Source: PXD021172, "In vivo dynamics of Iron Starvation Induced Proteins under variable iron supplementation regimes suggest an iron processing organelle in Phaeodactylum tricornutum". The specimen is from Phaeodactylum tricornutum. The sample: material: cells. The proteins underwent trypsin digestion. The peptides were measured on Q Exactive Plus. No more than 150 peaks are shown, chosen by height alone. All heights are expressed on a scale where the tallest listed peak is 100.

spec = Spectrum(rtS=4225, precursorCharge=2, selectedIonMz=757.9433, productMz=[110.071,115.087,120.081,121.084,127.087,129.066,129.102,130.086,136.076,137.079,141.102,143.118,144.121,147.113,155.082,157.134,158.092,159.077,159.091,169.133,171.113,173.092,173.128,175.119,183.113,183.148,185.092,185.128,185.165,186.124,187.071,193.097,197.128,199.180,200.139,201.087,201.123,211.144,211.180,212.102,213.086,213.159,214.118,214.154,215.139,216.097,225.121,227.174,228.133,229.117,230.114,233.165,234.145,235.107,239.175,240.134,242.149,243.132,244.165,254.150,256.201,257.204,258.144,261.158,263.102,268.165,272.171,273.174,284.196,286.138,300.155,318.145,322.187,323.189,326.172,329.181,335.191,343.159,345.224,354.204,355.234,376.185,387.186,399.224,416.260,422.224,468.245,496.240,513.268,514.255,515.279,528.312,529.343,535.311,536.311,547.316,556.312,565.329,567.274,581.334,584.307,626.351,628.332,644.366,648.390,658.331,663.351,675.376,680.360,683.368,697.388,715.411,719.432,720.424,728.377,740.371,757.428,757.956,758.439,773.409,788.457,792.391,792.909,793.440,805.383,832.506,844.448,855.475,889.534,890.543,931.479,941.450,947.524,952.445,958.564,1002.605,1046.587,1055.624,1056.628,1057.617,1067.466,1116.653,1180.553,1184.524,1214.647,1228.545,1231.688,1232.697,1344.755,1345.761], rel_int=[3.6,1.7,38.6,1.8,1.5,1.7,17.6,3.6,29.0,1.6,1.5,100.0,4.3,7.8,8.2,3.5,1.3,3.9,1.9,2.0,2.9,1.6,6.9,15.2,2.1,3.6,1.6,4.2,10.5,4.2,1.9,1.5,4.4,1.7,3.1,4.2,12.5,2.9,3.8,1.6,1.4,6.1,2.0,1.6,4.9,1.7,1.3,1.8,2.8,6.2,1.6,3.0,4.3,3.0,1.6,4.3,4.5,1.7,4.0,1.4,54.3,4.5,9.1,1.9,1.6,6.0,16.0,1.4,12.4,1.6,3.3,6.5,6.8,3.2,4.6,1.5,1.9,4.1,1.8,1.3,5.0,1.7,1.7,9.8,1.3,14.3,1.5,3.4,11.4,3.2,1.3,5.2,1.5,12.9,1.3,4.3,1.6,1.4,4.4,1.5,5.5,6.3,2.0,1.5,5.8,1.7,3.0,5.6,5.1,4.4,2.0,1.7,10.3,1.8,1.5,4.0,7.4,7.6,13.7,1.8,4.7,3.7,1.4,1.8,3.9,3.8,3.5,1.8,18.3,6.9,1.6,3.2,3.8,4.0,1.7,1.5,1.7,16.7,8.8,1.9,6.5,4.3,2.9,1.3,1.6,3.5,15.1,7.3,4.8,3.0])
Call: [+57.0215]-ILDNLGIAIISTSK - strong
PTMs: carbamidomethylation on the N-terminus
Theoretical neutral mass: 1513.8716 Da
Explained intensity: 49%
Bond coverage: 13 of 13
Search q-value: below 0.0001
Observed mass: 1513.872 Da
Ion assignments: y1 +K at 147.113 | y2 +S at 234.145 | y3 +T at 335.191 | y4 +S at 422.224 | y5 +I at 535.311 | y6 +I at 648.390 | y7 +A at 719.432 | y8 +I at 832.506 | y9 +G at 889.534 | y10 +L at 1002.605 | y11 +N at 1116.653 | y12 +D at 1231.688 | y13 +L at 1344.755 | b1 +[+57.0215]-I at 171.113 | b2 +L at 284.196 | b3 +D at 399.224 | b4 +N at 513.268 | b5 +L at 626.351 | b6 +G at 683.368 | y1-H2O at 129.102 | y1-NH3 at 130.086 | y12-NH3 at 1214.647 | b4-NH3 at 496.240 | a1 at 143.118 | a2 at 256.201 | internal IA-CO at 157.134 | internal IS-CO at 173.128 | internal IS-H2O at 183.113 | internal IA at 185.128 | internal II-CO at 199.180 | internal NL-CO at 200.139 | internal IS at 201.123 | internal II at 227.174 | internal NL at 228.133 | internal LD at 229.117 | internal GIA at 242.149 | internal LDN at 343.159 | internal LGIA at 355.234 | a1 iso1 at 144.121 | a2 iso1 at 257.204 | y5 iso1 at 536.311 | y9 iso1 at 890.543 | y12 iso1 at 1232.697 | y13 iso1 at 1345.761